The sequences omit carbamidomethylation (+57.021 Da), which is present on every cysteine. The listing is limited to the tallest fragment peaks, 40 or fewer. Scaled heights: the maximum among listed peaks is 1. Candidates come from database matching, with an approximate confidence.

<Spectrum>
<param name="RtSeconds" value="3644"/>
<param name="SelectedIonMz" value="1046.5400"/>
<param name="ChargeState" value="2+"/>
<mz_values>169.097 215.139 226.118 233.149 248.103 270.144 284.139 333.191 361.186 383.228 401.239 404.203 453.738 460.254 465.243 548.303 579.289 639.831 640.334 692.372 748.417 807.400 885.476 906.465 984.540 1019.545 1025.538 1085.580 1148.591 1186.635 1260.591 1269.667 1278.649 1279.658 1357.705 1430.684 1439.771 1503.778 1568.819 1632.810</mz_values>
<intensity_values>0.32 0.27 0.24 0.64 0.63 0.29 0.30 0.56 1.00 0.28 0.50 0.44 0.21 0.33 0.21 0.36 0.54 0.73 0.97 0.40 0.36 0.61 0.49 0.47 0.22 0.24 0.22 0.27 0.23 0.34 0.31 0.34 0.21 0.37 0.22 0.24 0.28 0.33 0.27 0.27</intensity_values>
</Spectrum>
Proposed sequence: [Carbamyl]-FGIVEGLM[Oxidation]TTVHSITATQK
Confidence: 80%
Ion assignments:
ion	m/z
y5	548.303
y7	748.417
y8	885.476
y9	984.540
y10	1085.580
y11	1186.635
y14	1503.778
y15	1632.810
b2	248.103
b3	361.186
b4	460.254
y12-CH4SO	1269.667
y14-CH4SO	1439.771
y15-CH4SO	1568.819
a3	333.191

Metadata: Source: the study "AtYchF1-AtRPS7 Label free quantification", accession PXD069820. The sample was taken from Arabidopsis thaliana. Sample conditions: material: whole seedlings; time: 11 days old. Protein cleavage by trypsin. MS/MS on Orbitrap Fusion Lumos, fragmentation by HCD.